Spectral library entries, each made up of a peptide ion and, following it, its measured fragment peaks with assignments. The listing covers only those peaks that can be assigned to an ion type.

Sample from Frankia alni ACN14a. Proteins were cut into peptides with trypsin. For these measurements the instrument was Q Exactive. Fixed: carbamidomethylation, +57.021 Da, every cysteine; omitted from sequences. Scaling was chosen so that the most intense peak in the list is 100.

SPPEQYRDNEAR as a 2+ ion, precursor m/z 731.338
<pre>
112.0871: I = 3 imm. R-NH3
157.0970: I = 44 a2
157.1083: I = 2 y1-H2O
158.0920: I = 2 y1-NH3
175.1189: I = 41 y1
185.0919: I = 25 b2
229.1296: I = 3 y2-NH3
246.1558: I = 100 y2
264.1341: I = 7 b3-H2O
282.1447: I = 2 b3
411.1857: I = 3 b4
452.2122: I = 2 internal PPEQ
489.2406: I = 43 y4
517.2429: I = 2 y8-H2O++
526.2500: I = 22 y8++
539.2507: I = 2 b5
604.2672: I = 9 y5
630.7862: I = 12 y10-NH3++
639.2950: I = 20 y10++
679.3106: I = 24 y11-NH3++
687.8223: I = 18 y11++
722.3325: I = 34 prec-H2O++
722.8295: I = 51 prec-NH3++
858.4104: I = 5 b7
906.4109: I = 6 y7-NH3
973.4377: I = 34 b8
1034.4722: I = 5 y8-NH3
1087.4783: I = 3 b9
1163.5079: I = 6 y9-NH3
1199.4968: I = 2 b10-NH3
1216.5226: I = 53 b10
1259.5699: I = 6 y10-H2O
1260.5580: I = 41 y10-NH3
1287.5681: I = 13 b11
</pre>
Confidence in the match: 99%

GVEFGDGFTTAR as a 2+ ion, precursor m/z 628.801
<pre>
102.0554: I = 18 imm. E
120.0810: I = 20 imm. F
129.1024: I = 100 a2
157.0973: I = 71 b2
173.0923: I = 3 internal TA
175.1189: I = 24 y1
205.0974: I = 4 internal FG
230.0772: I = 5 internal GDG
231.1133: I = 13 internal FT-H2O
246.1564: I = 8 y2
249.1234: I = 15 internal FT
259.1075: I = 10 internal EF-H2O
277.1183: I = 4 internal EF
286.1397: I = 25 b3
320.1259: I = 2 internal FGD
347.2026: I = 8 y3
448.2512: I = 24 y4
595.3184: I = 9 y5
619.7965: I = 4 prec-H2O++
652.3423: I = 51 y6
767.3676: I = 17 y7
806.3792: I = 4 y8-H2O
824.3900: I = 65 y8
971.4584: I = 47 y9
1082.4867: I = 5 b11
1100.5040: I = 15 y10
</pre>
Confidence in the match: 99%

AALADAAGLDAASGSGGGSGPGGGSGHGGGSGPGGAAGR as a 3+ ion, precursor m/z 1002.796
<pre>
232.1408: I = 14 y2
256.1659: I = 43 b3
258.1092: I = 15 internal ADA
299.2077: I = 9 a4
300.1557: I = 18 internal LAD
303.1787: I = 12 y3
327.2034: I = 14 b4
329.1456: I = 21 internal ADAA
371.1932: I = 13 internal ALAD
424.2153: I = 13 b5-H2O
442.2299: I = 22 b5
495.2523: I = 9 b6-H2O
513.2678: I = 26 b6
584.3052: I = 11 b7
585.3116: I = 20 y7
641.3269: I = 14 b8
642.3317: I = 21 y8
725.3311: I = 16 y19++
729.3711: I = 8 y9
753.8458: I = 18 y20++
786.3926: I = 8 y10
797.3635: I = 10 y21++
843.4089: I = 17 y11
854.3826: I = 11 y23++
882.8929: I = 27 y24++
900.4306: I = 56 y12
926.4116: I = 20 y25++
954.9211: I = 40 y26++
989.9284: I = 10 y27-NH3++
998.4357: I = 69 y27++
1024.9413: I = 8 y28-H2O++
1033.9540: I = 52 y28++
1037.4840: I = 11 y13
1060.4700: I = 12 y29-H2O++
1069.4749: I = 59 y29++
1094.5114: I = 13 y14
1117.9878: I = 13 y30-H2O++
1118.4709: I = 13 y30-NH3++
1126.9904: I = 75 y30++
1181.5425: I = 10 y15
1183.5334: I = 24 y31++
1203.0388: I = 18 y32-H2O++
1212.0406: I = 100 y32++
1247.5591: I = 60 y33++
1283.0792: I = 25 y34++
1295.5817: I = 12 y17
1332.0850: I = 12 y35-NH3++
1340.5911: I = 29 y35++
1376.1095: I = 17 y36++
1449.6561: I = 20 y19
1506.6841: I = 20 y20
1764.7727: I = 11 y24
1908.8323: I = 9 y26
1995.8812: I = 9 y27
</pre>
Confidence in the match: 99%

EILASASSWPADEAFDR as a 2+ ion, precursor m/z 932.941
<pre>
157.1337: I = 2 internal LA-CO
159.0762: I = 4 internal AS
159.0918: I = 3 imm. W
175.1190: I = 21 y1
185.1286: I = 5 internal LA
215.1392: I = 30 a2
225.1233: I = 5 b2-H2O
227.1750: I = 2 internal IL
243.1340: I = 33 b2
254.1496: I = 4 internal LAS-H2O
272.1600: I = 3 internal LAS
290.1456: I = 3 y2
338.2075: I = 19 b3-H2O
356.2184: I = 16 b3
409.2454: I = 7 b4-H2O
427.2575: I = 6 b4
437.2139: I = 4 y3
496.2773: I = 10 b5-H2O
508.2519: I = 10 y4
514.2881: I = 4 b5
567.3146: I = 5 b6-H2O
585.3287: I = 4 b6
619.2842: I = 2 y5-H2O
637.2931: I = 24 y5
654.3481: I = 3 b7-H2O
752.3228: I = 5 y6
823.3589: I = 5 y7
903.3879: I = 4 y8-NH3
920.4112: I = 100 y8
1089.4688: I = 2 y9-NH3
1106.4899: I = 26 y9
1193.5227: I = 24 y10
1262.5500: I = 2 y11-H2O
1280.5551: I = 38 y11
1351.5928: I = 19 y12
1420.6118: I = 3 y13-H2O
1438.6246: I = 29 y13
1509.6646: I = 15 y14
1622.7496: I = 4 y15
</pre>
Confidence in the match: 99%